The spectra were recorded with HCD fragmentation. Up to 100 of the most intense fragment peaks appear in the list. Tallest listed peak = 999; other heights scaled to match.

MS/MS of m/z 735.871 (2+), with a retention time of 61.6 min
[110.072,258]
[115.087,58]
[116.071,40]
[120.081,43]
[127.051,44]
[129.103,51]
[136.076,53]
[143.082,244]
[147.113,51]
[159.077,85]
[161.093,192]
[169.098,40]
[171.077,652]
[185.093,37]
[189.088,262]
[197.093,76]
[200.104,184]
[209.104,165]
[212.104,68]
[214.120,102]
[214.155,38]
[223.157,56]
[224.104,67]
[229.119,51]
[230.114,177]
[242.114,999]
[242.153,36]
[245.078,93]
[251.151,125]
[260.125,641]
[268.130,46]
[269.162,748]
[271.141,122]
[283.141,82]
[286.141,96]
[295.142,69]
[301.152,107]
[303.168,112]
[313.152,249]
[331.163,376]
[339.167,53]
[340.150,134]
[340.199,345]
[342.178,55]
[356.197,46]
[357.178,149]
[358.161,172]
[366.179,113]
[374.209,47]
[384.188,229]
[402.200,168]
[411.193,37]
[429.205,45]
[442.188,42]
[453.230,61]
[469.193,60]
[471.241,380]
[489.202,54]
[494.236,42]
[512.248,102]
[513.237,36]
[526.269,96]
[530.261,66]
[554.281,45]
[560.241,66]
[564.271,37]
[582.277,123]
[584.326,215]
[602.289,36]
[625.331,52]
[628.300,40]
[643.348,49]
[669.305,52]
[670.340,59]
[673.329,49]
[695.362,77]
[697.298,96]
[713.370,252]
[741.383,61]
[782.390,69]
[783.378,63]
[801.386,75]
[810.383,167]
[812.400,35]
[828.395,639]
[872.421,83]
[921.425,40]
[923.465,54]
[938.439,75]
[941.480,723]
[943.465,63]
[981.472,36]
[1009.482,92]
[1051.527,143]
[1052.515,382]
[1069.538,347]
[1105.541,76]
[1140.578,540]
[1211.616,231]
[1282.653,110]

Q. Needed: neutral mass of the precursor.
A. 1469.727 Da, the result of (m/z minus 1.00728) times 2.

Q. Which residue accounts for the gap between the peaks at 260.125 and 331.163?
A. Gap 71.038: alanine (A), residue mass 71.037.

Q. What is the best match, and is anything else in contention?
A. {"TSAAAQLDELMAHL": "99%"}

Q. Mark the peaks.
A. {"110.072": "Imm-H", "115.087": "int(AA-CO)", "143.082": "int(AA)", "159.077": "int(SA)", "161.093": "a2", "171.077": "b2-H2O", "189.088": "b2", "200.104": "int(AQ)", "209.104": "int(AH)", "212.104": "int(SAA-H2O)", "214.120": "int(AAA)", "214.155": "int(QL-CO)", "229.119": "int(LD)", "230.114": "int(SAA)", "242.114": "b3-H2O", "242.153": "int(QL)", "245.078": "int(DE)", "251.151": "y2-H2O", "260.125": "b3", "269.162": "y2", "271.141": "int(AAQ)", "301.152": "int(SAAA)", "303.168": "a4", "313.152": "b4-H2O", "331.163": "b4", "340.150": "int(LDE-H2O)", "340.199": "y3", "342.178": "int(AAAQ)", "357.178": "int(QLD)", "358.161": "int(LDE)", "384.188": "b5-H2O", "402.200": "b5", "453.230": "y4-H2O", "471.241": "y4", "489.202": "int(DELM)", "512.248": "b6-H2O", "513.237": "b6-NH3", "526.269": "y9-H2O(2+)", "530.261": "b6", "584.326": "y5", "625.331": "b7-H2O", "643.348": "b7", "695.362": "y6-H2O", "713.370": "y6", "810.383": "y7-H2O", "828.395": "y7", "923.465": "y8-H2O", "941.480": "y8", "1051.527": "y9-H2O", "1052.515": "y9-NH3", "1069.538": "y9", "1140.578": "y10", "1211.616": "y11", "1282.653": "y12"}

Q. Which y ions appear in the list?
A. y2, y3, y4, y5, y6, y7, y8, y9, y10, y11 and y12.

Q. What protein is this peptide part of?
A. Leupaxin (LPXN, O60711), residues 87 to 100.

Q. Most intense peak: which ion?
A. The peak at m/z 242.114 comes from b3-H2O, that is, the first 3 residues (TSA), charge 1+ after loss of water.

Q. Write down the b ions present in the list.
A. b2, b3, b4, b5, b6 and b7.